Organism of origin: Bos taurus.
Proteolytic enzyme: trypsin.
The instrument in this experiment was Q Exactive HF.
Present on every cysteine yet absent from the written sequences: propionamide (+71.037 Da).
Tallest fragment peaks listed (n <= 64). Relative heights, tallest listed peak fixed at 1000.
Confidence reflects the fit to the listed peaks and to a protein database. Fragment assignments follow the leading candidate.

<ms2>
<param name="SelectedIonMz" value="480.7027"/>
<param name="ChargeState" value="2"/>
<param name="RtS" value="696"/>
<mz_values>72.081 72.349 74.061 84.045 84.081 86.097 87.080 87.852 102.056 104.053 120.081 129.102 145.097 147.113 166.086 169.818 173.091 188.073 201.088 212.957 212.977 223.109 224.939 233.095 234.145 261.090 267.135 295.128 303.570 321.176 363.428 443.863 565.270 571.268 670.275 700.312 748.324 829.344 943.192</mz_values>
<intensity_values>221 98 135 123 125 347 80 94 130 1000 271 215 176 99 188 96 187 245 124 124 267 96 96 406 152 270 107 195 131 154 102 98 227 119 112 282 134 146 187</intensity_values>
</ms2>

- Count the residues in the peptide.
  Its length is 8 residues.

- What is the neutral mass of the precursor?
  Using (m/z − 1.00728) × 2, the mass is 959.391 Da.

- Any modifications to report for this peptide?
  No, nothing to report.

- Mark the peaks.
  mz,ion
147.11,y1 +K
234.15,y2 +S
321.18,y3 +S
571.27,y5 +SY
700.31,y6 +E
261.09,b2 +ME
129.10,y1-H2O
233.10,a2
84.05,imm. E-H2O
84.08,imm. K-NH3
102.06,imm. E
104.05,imm. M

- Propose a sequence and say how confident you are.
  MEESYSSK
Conf.: 99%

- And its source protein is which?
  Thymopoietin (TMPO, F1MCA8), residues 580 to 587.

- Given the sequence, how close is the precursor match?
  A theoretical m/z of 480.7026 puts the error at +0.2 ppm.